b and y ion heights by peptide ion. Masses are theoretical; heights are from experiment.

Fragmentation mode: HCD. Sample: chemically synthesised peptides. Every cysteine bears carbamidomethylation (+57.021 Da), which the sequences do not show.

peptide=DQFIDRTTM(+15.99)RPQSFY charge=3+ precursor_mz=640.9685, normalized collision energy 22
<peaks>
m/z 182.081 | h 26 | annotation y1
m/z 244.093 | h 42 | annotation b2
m/z 329.150 | h 5 | annotation y2
m/z 391.161 | h 9 | annotation b3
m/z 416.182 | h 1 | annotation y3
m/z 504.245 | h 1 | annotation b4
m/z 641.293 | h 48 | annotation y5
m/z 651.817 | h 2 | annotation y10^2
m/z 709.330 | h 17 | annotation y11^2
m/z 753.362 | h 5 | annotation b12^2
m/z 765.872 | h 34 | annotation y12^2
m/z 796.878 | h 16 | annotation b13^2
m/z 797.394 | h 13 | annotation y6
m/z 839.406 | h 100 | annotation y13^2
m/z 870.412 | h 42 | annotation b14^2
</peaks>

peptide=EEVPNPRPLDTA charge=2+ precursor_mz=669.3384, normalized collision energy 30
<peaks>
m/z 191.103 | h 5 | annotation y2
m/z 259.092 | h 72 | annotation b2
m/z 306.130 | h 1 | annotation y3
m/z 358.161 | h 9 | annotation b3
m/z 385.214 | h 1 | annotation y7^2
m/z 490.762 | h 53 | annotation y9^2
m/z 516.266 | h 5 | annotation y5
m/z 540.296 | h 8 | annotation y10^2
m/z 672.367 | h 2 | annotation y6
m/z 769.420 | h 40 | annotation y7
m/z 822.410 | h 2 | annotation b7
m/z 883.463 | h 11 | annotation y8
m/z 980.516 | h 100 | annotation y9
m/z 1079.584 | h 6 | annotation y10
m/z 1147.574 | h 2 | annotation b10
</peaks>

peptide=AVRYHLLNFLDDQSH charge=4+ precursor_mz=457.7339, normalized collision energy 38
<peaks>
m/z 156.077 | h 100 | annotation y1
m/z 171.113 | h 2 | annotation b2
m/z 243.109 | h 46 | annotation y2
m/z 314.172 | h 56 | annotation b5^2
m/z 327.214 | h 8 | annotation b3
m/z 370.714 | h 84 | annotation b6^2
m/z 371.167 | h 6 | annotation y3
m/z 427.256 | h 42 | annotation b7^2
m/z 484.277 | h 92 | annotation b8^2
m/z 486.194 | h 16 | annotation y4
m/z 490.277 | h 4 | annotation b4
m/z 557.811 | h 13 | annotation b9^2
m/z 601.221 | h 38 | annotation y5
m/z 627.336 | h 86 | annotation b5
m/z 740.420 | h 24 | annotation b6
m/z 853.504 | h 8 | annotation b7
m/z 967.547 | h 11 | annotation b8
</peaks>

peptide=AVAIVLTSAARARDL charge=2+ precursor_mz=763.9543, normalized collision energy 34
<peaks>
m/z 171.113 | h 43 | annotation b2
m/z 242.150 | h 100 | annotation b3
m/z 355.234 | h 57 | annotation b4
m/z 454.302 | h 18 | annotation b5
m/z 474.267 | h 11 | annotation y4
m/z 480.765 | h 4 | annotation y9^2
m/z 537.307 | h 4 | annotation y10^2
m/z 586.841 | h 11 | annotation y11^2
m/z 640.893 | h 18 | annotation b13^2
m/z 643.383 | h 11 | annotation y12^2
m/z 678.902 | h 21 | annotation y13^2
m/z 698.407 | h 71 | annotation b14^2
m/z 859.474 | h 7 | annotation y8
m/z 960.522 | h 18 | annotation y9
m/z 1053.641 | h 4 | annotation b11
m/z 1073.606 | h 21 | annotation y10
m/z 1172.675 | h 14 | annotation y11
</peaks>

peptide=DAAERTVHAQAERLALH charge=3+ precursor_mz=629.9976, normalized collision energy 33
<peaks>
m/z 156.077 | h 100 | annotation y1
m/z 187.071 | h 5 | annotation b2
m/z 258.108 | h 1 | annotation b3
m/z 269.161 | h 5 | annotation y2
m/z 440.717 | h 19 | annotation b8^2
m/z 476.236 | h 7 | annotation b9^2
m/z 504.783 | h 5 | annotation y9^2
m/z 540.265 | h 5 | annotation b10^2
m/z 543.252 | h 1 | annotation b5
m/z 573.312 | h 5 | annotation y10^2
m/z 575.784 | h 3 | annotation b11^2
m/z 644.300 | h 3 | annotation b6
m/z 673.370 | h 1 | annotation y12^2
m/z 718.355 | h 3 | annotation b13^2
m/z 738.426 | h 3 | annotation y6
m/z 743.368 | h 15 | annotation b7
m/z 774.898 | h 3 | annotation b14^2
m/z 809.463 | h 11 | annotation y7
m/z 810.416 | h 18 | annotation b15^2
m/z 851.461 | h 4 | annotation y15^2
m/z 866.958 | h 29 | annotation b16^2
m/z 880.427 | h 4 | annotation b8
m/z 937.521 | h 7 | annotation y8
m/z 1008.559 | h 5 | annotation y9
</peaks>

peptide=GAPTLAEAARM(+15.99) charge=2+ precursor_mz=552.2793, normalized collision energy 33
<peaks>
m/z 129.066 | h 6 | annotation b2
m/z 166.053 | h 8 | annotation y1
m/z 226.119 | h 5 | annotation b3
m/z 322.154 | h 6 | annotation y2
m/z 327.166 | h 9 | annotation b4
m/z 332.658 | h 1 | annotation y6^2
m/z 389.200 | h 2 | annotation y7^2
m/z 393.191 | h 14 | annotation y3
m/z 439.724 | h 1 | annotation y8^2
m/z 440.250 | h 7 | annotation b5
m/z 464.229 | h 35 | annotation y4
m/z 488.250 | h 99 | annotation y9^2
m/z 511.287 | h 4 | annotation b6
m/z 593.271 | h 52 | annotation y5
m/z 664.308 | h 100 | annotation y6
m/z 777.392 | h 57 | annotation y7
m/z 878.440 | h 33 | annotation y8
m/z 938.505 | h 2 | annotation b10
m/z 975.493 | h 7 | annotation y9
</peaks>